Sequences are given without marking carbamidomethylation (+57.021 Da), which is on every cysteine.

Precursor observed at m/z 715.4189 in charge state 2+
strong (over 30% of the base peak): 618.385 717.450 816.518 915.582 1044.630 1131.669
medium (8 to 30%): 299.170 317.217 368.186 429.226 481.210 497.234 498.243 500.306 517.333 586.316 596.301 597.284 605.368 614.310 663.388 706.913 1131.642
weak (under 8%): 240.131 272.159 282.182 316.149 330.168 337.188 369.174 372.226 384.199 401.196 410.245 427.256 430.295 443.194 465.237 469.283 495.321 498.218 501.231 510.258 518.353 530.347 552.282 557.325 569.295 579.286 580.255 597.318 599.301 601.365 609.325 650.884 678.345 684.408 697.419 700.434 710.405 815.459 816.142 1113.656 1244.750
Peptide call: NALSEVVVTSLGIK, 99%
Elemental formula: C63H112N16O21
Precursor error: +3.1 ppm
Intensity explained: 71%
Bond coverage: 10 of 13
Protein match: SusC-like TonB-dependent receptor (Fjoh_4559, A5FB67)
Organism: Flavobacterium johnsoniae
Neutral mass: 1428.823 Da
Annotation: 816.518 y8; 717.450 y7; 1131.669 y11; 1044.630 y10; 915.582 y9; 618.385 y6; 517.333 y5; 614.310 b6; 299.170 b3; 597.284 b6-NH3; 497.234 b5-H2O; 500.306 y5-NH3; 596.301 b6-H2O; 317.217 y3; 706.913 prec-NH3²⁺; 368.186 b4-H2O; 586.316 a6; 316.149 SEV internal; 369.174 b4-NH3; 498.218 b5-NH3; 430.295 y4; 1113.656 y11-H2O; 427.256 EVVV internal; 601.365 y6-NH3; 700.434 y7-NH3; 1244.750 y12; 330.168 LSE internal; 557.325 y11-H2O²⁺; 272.159 ALS internal

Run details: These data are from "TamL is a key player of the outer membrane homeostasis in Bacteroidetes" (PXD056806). Source organism: Flavobacterium johnsoniae. The sample: medium: CYE medium. The digesting enzyme was trypsin. Note that the instrument was timsTOF Pro.